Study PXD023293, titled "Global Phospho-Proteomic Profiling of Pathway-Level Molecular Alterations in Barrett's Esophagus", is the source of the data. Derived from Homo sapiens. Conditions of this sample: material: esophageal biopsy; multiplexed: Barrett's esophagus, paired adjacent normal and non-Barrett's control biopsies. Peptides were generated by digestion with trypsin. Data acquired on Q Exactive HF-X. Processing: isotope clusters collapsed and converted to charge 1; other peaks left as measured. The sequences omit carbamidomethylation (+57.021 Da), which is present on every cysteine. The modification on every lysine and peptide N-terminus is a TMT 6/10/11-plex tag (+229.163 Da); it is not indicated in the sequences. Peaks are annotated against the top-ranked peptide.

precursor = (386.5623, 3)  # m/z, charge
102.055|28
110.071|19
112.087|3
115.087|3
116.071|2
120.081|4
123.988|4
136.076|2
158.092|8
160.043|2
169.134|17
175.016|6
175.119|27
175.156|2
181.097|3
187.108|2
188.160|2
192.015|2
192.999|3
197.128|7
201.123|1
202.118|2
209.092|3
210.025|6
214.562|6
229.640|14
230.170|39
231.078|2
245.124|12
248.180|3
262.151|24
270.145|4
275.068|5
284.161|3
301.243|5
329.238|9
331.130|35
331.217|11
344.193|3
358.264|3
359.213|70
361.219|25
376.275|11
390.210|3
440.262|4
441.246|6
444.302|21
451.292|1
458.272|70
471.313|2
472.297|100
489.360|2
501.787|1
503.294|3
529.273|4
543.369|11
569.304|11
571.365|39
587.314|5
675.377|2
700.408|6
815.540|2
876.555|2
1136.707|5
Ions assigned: b_2 472.30 | b_1 359.21 | y_4 458.27 | b_3 571.37 | tag ion 230.17 | imm E 102.06 | y_1 175.12 | y_3 361.22 | y_2 262.15 | a_2 444.30 | internal PV-CO 169.13 | y_4++ 229.64 | y_2-NH3 245.12 | a_1 331.22 | a_3 543.37 | y_5-H2O 569.30 | y_1-NH3 158.09 | internal PV 197.13 | y_4-NH3 441.25 | b_4 700.41 | y_5 587.31 | y_4-H2O 440.26 | y_3-NH3 344.19 | internal PVS 284.16 | imm R-NH3 112.09 | internal VS 187.11
Shortlist:
* ELVEPVSR (very high, 99%)
Formula: C48[13C]4H89N12[15N]O16
Theoretical neutral mass: 1156.6655 Da
Share of listed intensity explained: 76%
Backbone bonds with an ion: 7 of 7
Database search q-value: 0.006
From protein: Very long-chain specific acyl-CoA dehydrogenase, mitochondrial (ACADVL, P49748)
Species: Homo sapiens
Neutral mass: 1156.665 Da